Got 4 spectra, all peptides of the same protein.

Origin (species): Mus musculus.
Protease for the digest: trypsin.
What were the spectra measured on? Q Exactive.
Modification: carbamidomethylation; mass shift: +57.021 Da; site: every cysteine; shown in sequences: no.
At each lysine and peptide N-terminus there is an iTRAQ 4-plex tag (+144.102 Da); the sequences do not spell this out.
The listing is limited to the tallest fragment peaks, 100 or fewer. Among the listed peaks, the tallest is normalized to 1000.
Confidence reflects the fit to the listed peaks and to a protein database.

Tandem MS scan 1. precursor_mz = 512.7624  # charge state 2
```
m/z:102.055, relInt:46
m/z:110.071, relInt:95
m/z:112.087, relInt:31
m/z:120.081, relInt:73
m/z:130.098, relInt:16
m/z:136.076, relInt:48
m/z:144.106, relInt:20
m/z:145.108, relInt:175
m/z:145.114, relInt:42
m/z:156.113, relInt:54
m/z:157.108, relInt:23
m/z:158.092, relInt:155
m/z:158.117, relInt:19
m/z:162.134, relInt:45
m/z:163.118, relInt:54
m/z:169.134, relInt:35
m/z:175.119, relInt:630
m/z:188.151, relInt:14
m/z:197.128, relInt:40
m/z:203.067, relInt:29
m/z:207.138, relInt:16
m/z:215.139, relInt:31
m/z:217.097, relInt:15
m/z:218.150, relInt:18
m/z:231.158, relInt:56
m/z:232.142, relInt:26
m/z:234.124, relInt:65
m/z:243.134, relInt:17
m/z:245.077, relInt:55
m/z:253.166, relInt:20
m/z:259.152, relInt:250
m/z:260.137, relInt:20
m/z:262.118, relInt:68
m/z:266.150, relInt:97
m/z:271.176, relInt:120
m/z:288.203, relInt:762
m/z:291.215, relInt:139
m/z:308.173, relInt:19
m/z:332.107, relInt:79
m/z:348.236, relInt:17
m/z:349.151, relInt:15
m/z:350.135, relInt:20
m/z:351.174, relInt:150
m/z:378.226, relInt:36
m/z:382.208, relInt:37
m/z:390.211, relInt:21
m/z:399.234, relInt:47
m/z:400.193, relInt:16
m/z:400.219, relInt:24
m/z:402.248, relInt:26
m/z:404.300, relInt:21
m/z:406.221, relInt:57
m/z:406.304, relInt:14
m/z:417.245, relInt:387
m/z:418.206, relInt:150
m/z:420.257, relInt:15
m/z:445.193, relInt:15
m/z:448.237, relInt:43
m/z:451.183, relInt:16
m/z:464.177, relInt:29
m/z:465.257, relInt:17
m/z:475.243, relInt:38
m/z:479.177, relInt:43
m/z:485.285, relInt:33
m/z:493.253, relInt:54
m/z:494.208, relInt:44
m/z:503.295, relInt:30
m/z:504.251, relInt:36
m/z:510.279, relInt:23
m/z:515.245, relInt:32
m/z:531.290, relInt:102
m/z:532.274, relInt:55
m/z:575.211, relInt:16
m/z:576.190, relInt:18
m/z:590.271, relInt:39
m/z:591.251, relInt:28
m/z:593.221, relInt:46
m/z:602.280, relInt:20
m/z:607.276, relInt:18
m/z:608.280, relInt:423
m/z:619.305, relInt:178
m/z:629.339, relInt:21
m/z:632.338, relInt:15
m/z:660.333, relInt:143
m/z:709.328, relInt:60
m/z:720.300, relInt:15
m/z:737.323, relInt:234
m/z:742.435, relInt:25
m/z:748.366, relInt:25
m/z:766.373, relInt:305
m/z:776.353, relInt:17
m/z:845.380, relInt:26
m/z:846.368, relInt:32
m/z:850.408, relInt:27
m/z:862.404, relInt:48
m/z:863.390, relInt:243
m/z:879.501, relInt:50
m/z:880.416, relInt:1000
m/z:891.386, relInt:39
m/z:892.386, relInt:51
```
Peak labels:
288.203 y2+
175.119 y1+
608.280 b4+
417.245 y3+
766.373 y6+
259.152 b1+
737.323 b5+
619.305 y5+
145.108 intact tag
158.092 y1-NH3+
271.176 y2-NH3+
332.107 int SDE
120.081 F immonium
709.328 a5+
406.221 b2+
231.158 a1+
532.274 y4+
245.077 int DE
493.253 b3+
399.234 y3-H2O+
102.055 E immonium
479.177 int FSDE
590.271 b4-H2O+
475.243 b3-H2O+
378.226 a2+
504.251 p-NH3++
515.245 y4-NH3+
215.139 int EI-CO
112.087 R-NH3 immonium
203.067 int SD
591.251 b4-NH3+
850.408 b6+
748.366 y6-H2O+
400.219 y3-NH3+
157.108 y1-H2O+
602.280 y5-NH3+
350.135 int FSD
243.134 int EI
465.257 a3+
720.300 b5-NH3+
445.193 int SDEI
What it could be: {"NFSDEIR": 0.99}

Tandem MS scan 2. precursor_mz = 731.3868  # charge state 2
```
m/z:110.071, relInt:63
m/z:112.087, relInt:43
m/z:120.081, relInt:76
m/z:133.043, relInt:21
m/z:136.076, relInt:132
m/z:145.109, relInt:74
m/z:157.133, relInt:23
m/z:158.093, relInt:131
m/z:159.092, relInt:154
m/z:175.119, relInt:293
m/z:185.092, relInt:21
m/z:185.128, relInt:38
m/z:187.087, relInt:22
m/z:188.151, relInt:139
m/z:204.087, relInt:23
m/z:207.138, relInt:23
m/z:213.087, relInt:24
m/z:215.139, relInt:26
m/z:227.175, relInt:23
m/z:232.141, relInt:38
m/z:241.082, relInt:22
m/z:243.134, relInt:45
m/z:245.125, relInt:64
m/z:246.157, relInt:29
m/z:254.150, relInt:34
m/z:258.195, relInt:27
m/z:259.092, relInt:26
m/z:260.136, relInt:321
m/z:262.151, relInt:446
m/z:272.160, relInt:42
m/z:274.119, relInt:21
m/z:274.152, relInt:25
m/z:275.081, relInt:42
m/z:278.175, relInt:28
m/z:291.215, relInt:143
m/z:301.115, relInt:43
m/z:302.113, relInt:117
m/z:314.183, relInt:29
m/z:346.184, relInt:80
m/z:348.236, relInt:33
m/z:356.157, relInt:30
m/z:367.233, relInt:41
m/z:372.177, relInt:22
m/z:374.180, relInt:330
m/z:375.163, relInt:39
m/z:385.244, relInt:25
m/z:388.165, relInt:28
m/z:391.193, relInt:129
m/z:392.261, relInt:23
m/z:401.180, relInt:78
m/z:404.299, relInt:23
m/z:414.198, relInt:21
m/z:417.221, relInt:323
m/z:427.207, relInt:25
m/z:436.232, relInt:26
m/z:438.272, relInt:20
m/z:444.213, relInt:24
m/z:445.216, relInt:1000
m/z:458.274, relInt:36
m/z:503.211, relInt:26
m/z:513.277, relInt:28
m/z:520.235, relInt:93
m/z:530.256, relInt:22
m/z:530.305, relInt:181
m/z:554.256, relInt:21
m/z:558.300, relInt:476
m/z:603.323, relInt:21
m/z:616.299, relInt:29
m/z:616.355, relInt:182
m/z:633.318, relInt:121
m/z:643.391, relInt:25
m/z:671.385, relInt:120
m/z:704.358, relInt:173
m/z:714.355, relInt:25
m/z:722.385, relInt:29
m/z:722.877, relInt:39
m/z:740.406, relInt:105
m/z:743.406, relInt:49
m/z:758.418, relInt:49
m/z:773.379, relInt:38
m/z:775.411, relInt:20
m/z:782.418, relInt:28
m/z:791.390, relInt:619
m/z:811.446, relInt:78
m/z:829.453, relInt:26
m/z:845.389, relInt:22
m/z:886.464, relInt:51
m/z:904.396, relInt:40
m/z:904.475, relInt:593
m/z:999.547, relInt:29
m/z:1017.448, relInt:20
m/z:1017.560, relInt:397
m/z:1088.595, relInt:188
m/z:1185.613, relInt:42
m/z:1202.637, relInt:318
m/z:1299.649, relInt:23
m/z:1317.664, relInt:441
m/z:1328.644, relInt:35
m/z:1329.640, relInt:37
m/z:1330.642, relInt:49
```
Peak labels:
445.216 b3+
791.390 y7+
904.475 y8+
558.300 b4+
262.151 y2+
1017.560 y9+
374.180 b2+
417.221 a3+
260.136 b1+
1202.637 y11+
175.119 y1+
1088.595 y10+
530.305 a4+
704.358 y6+
158.093 y1-NH3+
391.193 y3+
633.318 y5+
671.385 b5+
740.406 b6-H2O+
520.235 y4+
346.184 a2+
811.446 b7-H2O+
145.109 intact tag
245.125 y2-NH3+
886.464 y8-H2O+
758.418 b6+
243.134 int IE
112.087 R-NH3 immonium
272.160 int LSA
1185.613 y11-NH3+
722.877 p-NH3++
773.379 y7-H2O+
232.141 a1+
185.128 int AL
254.150 int LSA-H2O
616.299 y5-NH3+
999.547 y9-H2O+
722.385 p-H2O++
215.139 int IE-CO
259.092 int EE
503.211 y4-NH3+
829.453 b7+
643.391 a5+
427.207 b3-H2O+
385.244 int ALLS
227.175 int LL
157.133 int AL-CO
372.177 int IEE
241.082 int EE-H2O
What it could be: {"DNALLSAIEESR": 0.99}

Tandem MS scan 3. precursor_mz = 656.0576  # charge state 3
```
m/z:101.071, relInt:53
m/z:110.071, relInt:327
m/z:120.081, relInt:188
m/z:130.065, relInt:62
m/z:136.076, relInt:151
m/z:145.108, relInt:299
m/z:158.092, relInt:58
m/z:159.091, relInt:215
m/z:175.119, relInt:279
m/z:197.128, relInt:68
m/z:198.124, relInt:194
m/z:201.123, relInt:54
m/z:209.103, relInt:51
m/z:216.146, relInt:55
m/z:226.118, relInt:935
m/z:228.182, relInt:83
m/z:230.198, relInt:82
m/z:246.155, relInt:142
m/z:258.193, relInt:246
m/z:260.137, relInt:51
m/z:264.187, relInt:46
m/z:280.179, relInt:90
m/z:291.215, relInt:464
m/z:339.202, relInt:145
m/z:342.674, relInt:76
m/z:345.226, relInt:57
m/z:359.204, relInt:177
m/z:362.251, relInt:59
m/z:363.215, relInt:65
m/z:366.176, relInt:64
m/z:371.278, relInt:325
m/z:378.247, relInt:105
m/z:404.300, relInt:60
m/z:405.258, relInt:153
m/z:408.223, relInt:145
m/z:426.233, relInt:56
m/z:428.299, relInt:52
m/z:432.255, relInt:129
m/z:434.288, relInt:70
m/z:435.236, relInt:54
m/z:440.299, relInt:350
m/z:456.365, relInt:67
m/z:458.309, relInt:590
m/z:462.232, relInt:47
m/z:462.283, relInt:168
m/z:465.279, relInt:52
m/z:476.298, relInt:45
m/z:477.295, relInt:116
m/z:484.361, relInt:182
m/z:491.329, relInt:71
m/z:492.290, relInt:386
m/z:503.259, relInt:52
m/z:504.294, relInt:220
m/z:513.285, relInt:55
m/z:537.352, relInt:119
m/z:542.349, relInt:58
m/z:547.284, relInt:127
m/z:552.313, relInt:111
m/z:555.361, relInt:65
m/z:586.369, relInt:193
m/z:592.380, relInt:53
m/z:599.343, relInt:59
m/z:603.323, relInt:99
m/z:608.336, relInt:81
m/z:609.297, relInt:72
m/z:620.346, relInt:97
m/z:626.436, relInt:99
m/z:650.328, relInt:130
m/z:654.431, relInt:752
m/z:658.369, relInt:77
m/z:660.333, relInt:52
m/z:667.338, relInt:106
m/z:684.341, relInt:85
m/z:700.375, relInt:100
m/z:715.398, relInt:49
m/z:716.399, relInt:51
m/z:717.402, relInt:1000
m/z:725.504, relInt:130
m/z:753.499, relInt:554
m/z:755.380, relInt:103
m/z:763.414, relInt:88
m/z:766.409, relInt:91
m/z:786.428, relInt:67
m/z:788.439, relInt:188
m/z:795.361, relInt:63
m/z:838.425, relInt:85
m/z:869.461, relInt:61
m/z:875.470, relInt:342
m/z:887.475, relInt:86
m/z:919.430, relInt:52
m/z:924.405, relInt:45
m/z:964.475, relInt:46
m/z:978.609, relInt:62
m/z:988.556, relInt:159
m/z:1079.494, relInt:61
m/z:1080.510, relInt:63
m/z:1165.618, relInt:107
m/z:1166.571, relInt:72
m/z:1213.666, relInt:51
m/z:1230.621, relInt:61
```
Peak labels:
717.402 y5+
226.118 int PQ
654.431 b5+
458.309 b3+
753.499 b6+
291.215 y1+
492.290 y3+
440.299 b3-H2O+
875.470 y7+
371.278 b2+
145.108 intact tag
258.193 b1+
198.124 int PQ-CO
788.439 y6+
359.204 y5++
988.556 y8+
405.258 y2+
339.202 int PQI
725.504 a6+
537.352 b4-H2O+
700.375 y5-NH3+
603.323 y4-NH3+
626.436 a5+
620.346 y4+
230.198 a1+
197.128 int PV
555.361 b4+
978.609 b8+
426.233 int PQIS
201.123 int LS
101.071 Q immonium
1213.666 y10+
What it could be: {"LLSPVVPQISAPQSNK": 0.99}

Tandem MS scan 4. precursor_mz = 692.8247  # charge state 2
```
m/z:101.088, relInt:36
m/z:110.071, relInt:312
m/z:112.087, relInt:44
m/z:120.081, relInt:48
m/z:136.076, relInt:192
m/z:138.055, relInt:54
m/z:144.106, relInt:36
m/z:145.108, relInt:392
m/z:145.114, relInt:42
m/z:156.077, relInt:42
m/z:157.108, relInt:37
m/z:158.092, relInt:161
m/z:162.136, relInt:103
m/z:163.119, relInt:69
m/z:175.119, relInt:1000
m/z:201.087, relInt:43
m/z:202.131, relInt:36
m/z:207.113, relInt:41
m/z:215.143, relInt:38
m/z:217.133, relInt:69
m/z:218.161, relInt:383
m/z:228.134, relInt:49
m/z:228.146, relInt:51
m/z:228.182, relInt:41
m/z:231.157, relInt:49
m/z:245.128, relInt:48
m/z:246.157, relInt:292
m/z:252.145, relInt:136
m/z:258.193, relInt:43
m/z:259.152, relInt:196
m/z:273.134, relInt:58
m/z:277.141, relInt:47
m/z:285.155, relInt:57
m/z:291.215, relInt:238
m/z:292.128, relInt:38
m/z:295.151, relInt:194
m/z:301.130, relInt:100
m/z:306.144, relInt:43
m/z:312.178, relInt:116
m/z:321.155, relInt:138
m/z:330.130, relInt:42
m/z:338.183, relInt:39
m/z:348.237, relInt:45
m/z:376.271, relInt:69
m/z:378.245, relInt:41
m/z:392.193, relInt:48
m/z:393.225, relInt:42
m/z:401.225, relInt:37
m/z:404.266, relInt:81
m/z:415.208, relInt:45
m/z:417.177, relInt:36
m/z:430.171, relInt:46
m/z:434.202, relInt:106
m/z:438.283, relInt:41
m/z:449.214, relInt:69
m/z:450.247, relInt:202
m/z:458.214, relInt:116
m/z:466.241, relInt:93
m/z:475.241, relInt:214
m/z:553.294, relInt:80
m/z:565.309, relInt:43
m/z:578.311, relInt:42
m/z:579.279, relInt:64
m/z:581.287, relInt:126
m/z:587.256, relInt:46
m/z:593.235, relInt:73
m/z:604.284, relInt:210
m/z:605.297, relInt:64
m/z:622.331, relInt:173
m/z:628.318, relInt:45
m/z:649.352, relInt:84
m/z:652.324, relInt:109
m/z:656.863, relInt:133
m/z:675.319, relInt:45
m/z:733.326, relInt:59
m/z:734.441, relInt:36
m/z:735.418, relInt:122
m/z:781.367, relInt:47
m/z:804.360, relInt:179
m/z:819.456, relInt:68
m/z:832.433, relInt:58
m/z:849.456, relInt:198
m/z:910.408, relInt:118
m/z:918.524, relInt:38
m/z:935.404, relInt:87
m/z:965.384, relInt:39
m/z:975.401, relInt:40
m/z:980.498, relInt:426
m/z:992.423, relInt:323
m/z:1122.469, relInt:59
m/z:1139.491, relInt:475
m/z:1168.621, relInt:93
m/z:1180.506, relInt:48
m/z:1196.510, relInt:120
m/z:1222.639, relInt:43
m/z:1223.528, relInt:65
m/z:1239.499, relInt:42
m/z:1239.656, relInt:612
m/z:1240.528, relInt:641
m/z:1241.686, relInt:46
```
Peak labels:
175.119 y1+
1139.491 y9+
145.108 intact tag
218.161 a1+
992.423 y8+
110.071 H immonium
246.157 b1+
475.241 y3+
604.284 y4+
450.247 b3+
295.151 y2-NH3+
136.076 Y immonium
804.360 y6+
158.092 y1-NH3+
581.287 b4+
910.408 b7+
312.178 y2+
458.214 y3-NH3+
652.324 b5+
301.130 int YH
935.404 y7+
553.294 a4+
733.326 y5+
1122.469 y9-NH3+
273.134 int YH-CO
120.081 F immonium
781.367 b6+
587.256 y4-NH3+
430.171 int EYH
112.087 R-NH3 immonium
201.087 int AE
330.130 int AEE
393.225 b2+
975.401 y8-NH3+
157.108 y1-H2O+
What it could be: {"TFGMAEEYHR": 0.99}

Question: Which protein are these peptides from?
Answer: Nuclear pore complex protein Nup93 (Nup93, Q8BJ71).

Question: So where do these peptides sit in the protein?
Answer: DNALLSAIEESR (107-118), TFGMAEEYHR (121-130), LLSPVVPQISAPQSNK (645-660), NFSDEIR (736-742).

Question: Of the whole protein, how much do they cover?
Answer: In residues: 45 of 819, or 5%.